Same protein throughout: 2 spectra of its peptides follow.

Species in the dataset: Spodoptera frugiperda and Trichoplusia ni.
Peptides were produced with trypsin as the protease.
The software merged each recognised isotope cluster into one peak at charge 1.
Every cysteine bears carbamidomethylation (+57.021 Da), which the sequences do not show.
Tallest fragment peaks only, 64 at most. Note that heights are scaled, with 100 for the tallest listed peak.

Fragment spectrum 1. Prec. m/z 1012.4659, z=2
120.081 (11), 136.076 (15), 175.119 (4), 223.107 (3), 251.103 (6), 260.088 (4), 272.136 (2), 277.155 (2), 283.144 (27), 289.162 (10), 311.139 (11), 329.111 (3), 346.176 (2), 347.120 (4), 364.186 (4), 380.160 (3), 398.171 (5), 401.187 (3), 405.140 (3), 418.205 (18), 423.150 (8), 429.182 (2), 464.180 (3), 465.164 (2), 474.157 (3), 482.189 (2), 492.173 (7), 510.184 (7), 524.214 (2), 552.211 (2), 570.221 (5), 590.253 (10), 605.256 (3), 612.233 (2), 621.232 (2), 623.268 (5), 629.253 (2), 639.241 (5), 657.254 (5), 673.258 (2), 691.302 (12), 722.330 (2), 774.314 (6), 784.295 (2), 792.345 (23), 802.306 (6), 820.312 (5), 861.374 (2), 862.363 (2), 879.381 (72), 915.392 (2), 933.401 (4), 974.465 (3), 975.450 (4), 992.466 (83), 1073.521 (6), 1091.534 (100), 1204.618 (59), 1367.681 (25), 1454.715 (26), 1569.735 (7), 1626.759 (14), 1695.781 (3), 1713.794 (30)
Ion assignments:
y1: 175.119
y2: 289.162
y3: 418.205
y5: 590.253
y6: 691.302
y7: 792.345
y8: 879.381
y9: 992.466
y10: 1091.534
y11: 1204.618
y12: 1367.681
y13: 1454.715
y14: 1569.735
y15: 1626.759
y16: 1713.794
b2: 311.139
b3: 398.171
b5: 570.221
b6: 657.254
b7: 820.312
b8: 933.401
y2-NH3: 272.136
y8-H2O: 861.374
y10-H2O: 1073.521
y16-H2O: 1695.781
b3-H2O: 380.160
b5-H2O: 552.211
b6-H2O: 639.241
b7-H2O: 802.306
b8-H2O: 915.392
a2: 283.144
a6: 629.253
internal-YS-CO: 223.107
internal-YS: 251.103
internal-SGD: 260.088
internal-YI: 277.155
internal-SYI-H2O: 346.176
internal-SGDS: 347.120
internal-SYI: 364.186
internal-YSGD: 423.150
F immonium: 120.081
Y immonium: 136.076
Best candidate: FYSGDSYIVLSTTGDENR 0.99

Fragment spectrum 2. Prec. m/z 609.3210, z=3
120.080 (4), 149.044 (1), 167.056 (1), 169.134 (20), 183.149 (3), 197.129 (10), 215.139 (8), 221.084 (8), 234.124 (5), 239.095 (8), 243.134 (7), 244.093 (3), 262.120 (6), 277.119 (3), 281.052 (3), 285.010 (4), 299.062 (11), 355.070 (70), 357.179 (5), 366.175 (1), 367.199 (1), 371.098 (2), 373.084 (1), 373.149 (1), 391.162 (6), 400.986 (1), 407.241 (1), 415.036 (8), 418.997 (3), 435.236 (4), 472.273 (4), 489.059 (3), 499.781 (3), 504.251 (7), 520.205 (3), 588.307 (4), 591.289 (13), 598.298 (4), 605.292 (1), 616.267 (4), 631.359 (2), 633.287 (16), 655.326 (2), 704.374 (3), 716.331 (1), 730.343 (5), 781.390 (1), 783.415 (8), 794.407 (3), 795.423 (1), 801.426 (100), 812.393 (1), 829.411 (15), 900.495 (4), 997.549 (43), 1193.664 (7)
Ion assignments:
y3: 367.199
y5: 591.289
y6: 704.374
y7: 801.426
y8: 900.495
y9: 997.549
y11: 1193.664
b2: 243.134
b3: 357.179
b4: 504.251
b5: 633.287
b6: 730.343
b7: 829.411
y7-H2O: 783.415
b5-NH3: 616.267
a2: 215.139
a5: 605.292
internal-PV-CO: 169.134
internal-PV: 197.129
internal-NF-CO: 234.124
internal-EN: 244.093
internal-NF: 262.120
internal-FE: 277.119
internal-ENF-H2O: 373.149
internal-ENF: 391.162
internal-PISH: 435.236
internal-ENFE: 520.205
internal-PISHY: 598.298
internal-PVPISH: 631.359
internal-PISHYG: 655.326
F immonium: 120.080
Best candidate: IENFEPVPVPISHYGK 0.99

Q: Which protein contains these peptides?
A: Gelsolin-like isoform X1 (LOC113509025, A0A7E5X4C7, Trichoplusia ni).

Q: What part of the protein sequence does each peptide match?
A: IENFEPVPVPISHYGK (22-37), FYSGDSYIVLSTTGDENR (38-55).

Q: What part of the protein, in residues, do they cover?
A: 10% of the protein: 34 of 353 residues.